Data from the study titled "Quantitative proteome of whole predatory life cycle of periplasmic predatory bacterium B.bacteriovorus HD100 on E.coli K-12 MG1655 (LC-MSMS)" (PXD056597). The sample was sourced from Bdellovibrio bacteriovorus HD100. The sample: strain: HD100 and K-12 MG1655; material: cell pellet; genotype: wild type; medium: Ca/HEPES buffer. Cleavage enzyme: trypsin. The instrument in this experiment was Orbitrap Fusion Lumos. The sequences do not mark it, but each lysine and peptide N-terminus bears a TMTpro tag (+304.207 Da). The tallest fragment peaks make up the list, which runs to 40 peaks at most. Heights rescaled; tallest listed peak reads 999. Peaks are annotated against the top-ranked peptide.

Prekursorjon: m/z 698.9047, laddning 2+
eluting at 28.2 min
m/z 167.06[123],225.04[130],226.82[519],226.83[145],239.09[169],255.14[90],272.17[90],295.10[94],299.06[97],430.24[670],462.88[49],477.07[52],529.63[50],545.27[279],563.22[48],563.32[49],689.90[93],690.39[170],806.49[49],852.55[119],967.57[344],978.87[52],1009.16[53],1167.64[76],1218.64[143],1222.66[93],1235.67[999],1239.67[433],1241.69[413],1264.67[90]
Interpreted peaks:
272.17,y(2)+
430.24,y(4)+
545.27,y(5)+
852.55,b(2)+
967.57,b(3)+
563.32,b(5)++
255.14,y(2)-NH3+
689.90,p-H2O++
690.39,p-NH3++
Matches: {"KDDSAPR": "75%", "something unlisted": "25%"}
Measured neutral mass: 1395.795 Da